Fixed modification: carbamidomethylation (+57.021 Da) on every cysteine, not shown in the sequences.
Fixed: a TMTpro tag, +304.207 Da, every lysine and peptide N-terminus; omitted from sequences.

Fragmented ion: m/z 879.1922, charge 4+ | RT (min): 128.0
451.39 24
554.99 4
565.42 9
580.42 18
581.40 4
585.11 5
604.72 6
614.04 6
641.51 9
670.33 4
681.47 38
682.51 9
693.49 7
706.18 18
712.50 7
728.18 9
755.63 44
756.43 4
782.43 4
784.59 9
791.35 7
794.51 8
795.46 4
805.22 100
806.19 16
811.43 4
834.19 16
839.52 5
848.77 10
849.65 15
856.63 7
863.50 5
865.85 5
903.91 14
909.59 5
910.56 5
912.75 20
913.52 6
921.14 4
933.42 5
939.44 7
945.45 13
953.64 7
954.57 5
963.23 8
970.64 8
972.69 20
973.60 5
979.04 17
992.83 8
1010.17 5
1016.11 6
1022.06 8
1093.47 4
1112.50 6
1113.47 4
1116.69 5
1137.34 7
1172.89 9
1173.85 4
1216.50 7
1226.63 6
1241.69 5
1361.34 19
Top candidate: EQELHNLLEVVSQCCEASSSDITEK
Confidence: very strong, 99%
Mods: only the fixed ones
Intensity explained: 48%
Bonds covered: 13 of 24
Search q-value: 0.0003
Organism: Homo sapiens
Residues whose order the peaks leave open: E1-L8, C14-E16
Matched peaks:
b11 2+: 805.22
b10 2+: 755.63
y3: 681.47
y1: 451.39
b13 2+: 912.75
b9 2+: 706.18
y2: 580.42
b12 2+: 848.77
b17 2+: 1172.89
y3 isotope: 682.51
b8 2+: 641.51
y4: 794.51
y14 2+: 953.64
y9: 1241.69
y5: 909.59
y2 isotope: 581.40
y4 isotope: 795.46

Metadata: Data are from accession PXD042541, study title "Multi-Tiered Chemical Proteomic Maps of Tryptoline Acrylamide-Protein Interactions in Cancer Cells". The sample was taken from Homo sapiens. Sample details: strain: Ramos; material: cells. Digested with trypsin. The peptide ions were fragmented by CID. Fragment m/z values are accurate only to about 0.5.